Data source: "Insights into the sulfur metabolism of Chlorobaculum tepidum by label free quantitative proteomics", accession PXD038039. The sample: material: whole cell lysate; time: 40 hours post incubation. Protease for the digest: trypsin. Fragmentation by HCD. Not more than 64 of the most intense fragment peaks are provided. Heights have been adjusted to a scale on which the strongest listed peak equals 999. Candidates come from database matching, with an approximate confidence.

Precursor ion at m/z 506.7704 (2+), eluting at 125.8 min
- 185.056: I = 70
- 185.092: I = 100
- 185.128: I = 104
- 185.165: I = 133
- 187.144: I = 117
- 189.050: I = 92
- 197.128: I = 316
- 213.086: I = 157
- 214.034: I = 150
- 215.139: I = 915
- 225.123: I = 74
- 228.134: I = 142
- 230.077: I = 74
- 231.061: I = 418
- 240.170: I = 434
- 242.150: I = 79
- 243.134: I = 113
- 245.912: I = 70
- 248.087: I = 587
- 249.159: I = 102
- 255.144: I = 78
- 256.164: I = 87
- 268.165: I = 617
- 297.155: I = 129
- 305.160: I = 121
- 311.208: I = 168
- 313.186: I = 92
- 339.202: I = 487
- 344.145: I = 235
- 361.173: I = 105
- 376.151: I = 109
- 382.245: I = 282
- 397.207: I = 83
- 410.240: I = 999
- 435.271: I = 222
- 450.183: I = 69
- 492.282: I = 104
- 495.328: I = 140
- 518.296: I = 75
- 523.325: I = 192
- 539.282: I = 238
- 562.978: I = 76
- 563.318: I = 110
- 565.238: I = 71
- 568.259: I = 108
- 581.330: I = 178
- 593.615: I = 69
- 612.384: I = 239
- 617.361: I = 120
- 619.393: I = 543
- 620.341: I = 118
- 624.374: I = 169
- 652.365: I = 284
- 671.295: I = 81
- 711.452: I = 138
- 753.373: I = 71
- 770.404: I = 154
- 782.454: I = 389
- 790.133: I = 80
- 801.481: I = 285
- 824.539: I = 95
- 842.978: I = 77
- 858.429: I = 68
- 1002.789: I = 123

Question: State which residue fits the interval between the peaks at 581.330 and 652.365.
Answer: The spacing comes out at 71.035. That corresponds to alanine (A), residue mass 71.037.

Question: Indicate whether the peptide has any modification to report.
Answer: None.

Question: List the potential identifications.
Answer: ELPGIAALND, probability 0.99

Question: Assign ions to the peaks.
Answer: 215.139: a2, 225.123: b2-18, 230.077: y2-18, 231.061: y2-17, 242.150: int. GIA, 243.134: b2, 248.087: y2, 256.164: int. IAA, 268.165: int. LPG, 313.186: int. GIAA, 339.202: int. PGIA, 344.145: y3-17, 361.173: y3, 397.207: b4, 410.240: int. PGIAA, 492.282: b5-18, 523.325: int. PGIAAL, 563.318: b6-18, 581.330: b6, 624.374: a7, 652.365: b7, 753.373: y8-17, 770.404: y8

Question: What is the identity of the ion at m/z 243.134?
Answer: Peak m/z 243.134 -> b2: the first 2 residues (EL), charge 1+.